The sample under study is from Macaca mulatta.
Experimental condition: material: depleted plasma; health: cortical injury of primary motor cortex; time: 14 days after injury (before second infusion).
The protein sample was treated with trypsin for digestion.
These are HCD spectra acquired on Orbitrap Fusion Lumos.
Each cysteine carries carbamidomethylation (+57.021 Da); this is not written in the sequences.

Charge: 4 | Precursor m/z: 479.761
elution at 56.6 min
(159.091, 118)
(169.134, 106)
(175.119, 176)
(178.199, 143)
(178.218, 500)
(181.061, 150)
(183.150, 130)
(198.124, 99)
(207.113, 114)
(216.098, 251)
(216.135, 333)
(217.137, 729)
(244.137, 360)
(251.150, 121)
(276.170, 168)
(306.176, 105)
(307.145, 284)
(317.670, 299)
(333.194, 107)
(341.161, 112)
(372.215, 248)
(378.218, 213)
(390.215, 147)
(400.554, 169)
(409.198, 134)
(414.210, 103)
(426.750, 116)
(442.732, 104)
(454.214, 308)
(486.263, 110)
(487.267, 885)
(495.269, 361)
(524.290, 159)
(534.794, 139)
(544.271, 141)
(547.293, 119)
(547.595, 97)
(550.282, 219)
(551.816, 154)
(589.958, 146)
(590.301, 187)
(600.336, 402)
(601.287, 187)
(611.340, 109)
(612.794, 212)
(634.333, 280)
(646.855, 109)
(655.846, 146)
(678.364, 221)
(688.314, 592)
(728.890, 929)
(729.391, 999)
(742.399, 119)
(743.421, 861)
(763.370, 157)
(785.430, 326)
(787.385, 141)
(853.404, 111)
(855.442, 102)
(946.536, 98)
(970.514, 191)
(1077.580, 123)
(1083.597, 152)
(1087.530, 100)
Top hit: SKMLTSERVFIHPGWK
Assignment confidence: 0.99
Molecular formula: C88H138N24O22S
Monoisotopic mass: 1915.0138 Da
Share of listed intensity explained: 34%
Cleavages seen: 8 of 15
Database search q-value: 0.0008
Observed mass: 1915.015 Da
Matched peaks: 333.194 is y2+; 390.215 is y3+; 487.267 is y4+; 244.137 is y4++; 678.364 is y11++; 728.890 is y12++; 486.263 is y12+++; 785.430 is y13++; 216.135 is b2+; 646.855 is b11++; 198.124 is b2-H2O+; 341.161 is int. PGW; 495.269 is int. FIHP; 159.091 is Imm-W; 729.391 is y12++ isotope